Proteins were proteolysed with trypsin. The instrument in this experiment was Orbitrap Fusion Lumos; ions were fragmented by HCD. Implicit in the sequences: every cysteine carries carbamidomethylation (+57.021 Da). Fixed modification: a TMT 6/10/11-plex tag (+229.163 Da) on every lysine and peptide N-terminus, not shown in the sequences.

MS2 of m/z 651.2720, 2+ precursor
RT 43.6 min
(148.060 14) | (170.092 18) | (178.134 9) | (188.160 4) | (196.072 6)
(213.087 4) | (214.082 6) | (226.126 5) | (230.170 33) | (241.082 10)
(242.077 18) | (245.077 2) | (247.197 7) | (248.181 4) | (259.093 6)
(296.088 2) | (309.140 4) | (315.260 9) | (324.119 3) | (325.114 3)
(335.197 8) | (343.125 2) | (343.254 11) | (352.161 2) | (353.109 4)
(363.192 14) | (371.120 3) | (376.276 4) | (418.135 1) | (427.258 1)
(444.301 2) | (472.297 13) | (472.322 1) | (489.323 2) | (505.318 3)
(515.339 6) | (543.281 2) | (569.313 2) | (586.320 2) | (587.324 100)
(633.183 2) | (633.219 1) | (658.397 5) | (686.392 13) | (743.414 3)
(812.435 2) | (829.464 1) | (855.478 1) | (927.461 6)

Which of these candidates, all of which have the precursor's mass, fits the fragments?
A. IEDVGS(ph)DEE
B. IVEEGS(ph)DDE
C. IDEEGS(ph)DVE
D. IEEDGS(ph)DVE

Best fit: A
Match counts for b and y ions: 6 for A, 2 for B, 3 for C and 3 for D.

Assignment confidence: 99%
Fragment matches:
m/z 148.060: y1+
m/z 230.170: tag ion
m/z 245.077: ED internal
m/z 259.093: y2-H2O+
m/z 315.260: a1+
m/z 343.254: b1+
m/z 444.301: a2+
m/z 472.297: b2+
m/z 569.313: b3-H2O+
m/z 587.324: b3+
m/z 658.397: a4+
m/z 686.392: b4+
m/z 743.414: b5+
m/z 812.435: b6-H3PO4+
m/z 927.461: b7-H3PO4+